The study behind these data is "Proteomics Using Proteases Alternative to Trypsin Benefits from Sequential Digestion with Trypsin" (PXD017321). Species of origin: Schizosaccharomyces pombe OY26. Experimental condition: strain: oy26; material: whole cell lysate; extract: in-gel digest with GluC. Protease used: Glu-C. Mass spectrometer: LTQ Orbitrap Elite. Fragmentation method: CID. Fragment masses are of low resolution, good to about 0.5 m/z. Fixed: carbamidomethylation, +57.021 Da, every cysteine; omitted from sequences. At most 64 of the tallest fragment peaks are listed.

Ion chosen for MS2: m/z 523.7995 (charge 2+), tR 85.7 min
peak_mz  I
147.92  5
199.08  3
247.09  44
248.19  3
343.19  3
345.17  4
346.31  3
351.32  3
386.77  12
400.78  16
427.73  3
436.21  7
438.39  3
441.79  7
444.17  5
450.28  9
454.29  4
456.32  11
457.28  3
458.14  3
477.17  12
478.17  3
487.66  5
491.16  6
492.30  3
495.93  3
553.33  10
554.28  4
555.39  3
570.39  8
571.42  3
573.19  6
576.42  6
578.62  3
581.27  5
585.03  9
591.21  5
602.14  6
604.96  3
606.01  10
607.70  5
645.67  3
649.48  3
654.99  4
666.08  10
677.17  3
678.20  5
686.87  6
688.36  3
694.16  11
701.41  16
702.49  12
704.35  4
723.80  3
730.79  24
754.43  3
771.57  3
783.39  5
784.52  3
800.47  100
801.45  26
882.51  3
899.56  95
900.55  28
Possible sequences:
1) KTILNMVVE [high, 99%]
Matched intensity: 65% | Protein: Inorganic pyrophosphatase (ppa1, P19117) | Species: Schizosaccharomyces pombe | Measured neutral mass: 1045.584 Da
Peak identities:
| m/z | ion |
|---|---|
| 247.09 | y2 |
| 477.17 | y4 |
| 591.21 | y5 |
| 704.35 | y6 |
| 343.19 | b3 |
| 456.32 | b4 |
| 570.39 | b5 |
| 701.41 | b6 |
| 800.47 | b7 |
| 400.78 | b7²⁺ |
| 899.56 | b8 |
| 450.28 | b8²⁺ |
| 573.19 | y5-H2O |
| 438.39 | b4-H2O |
| 553.33 | b5-NH3 |
| 783.39 | b7-NH3 |
| 882.51 | b8-NH3 |
| 457.28 | b4 M+1 |
| 478.17 | y4 M+1 |
| 554.28 | b5-NH3 M+1 |
| 571.42 | b5 M+1 |
| 801.45 | b7 M+1 |
| 900.55 | b8 M+1 |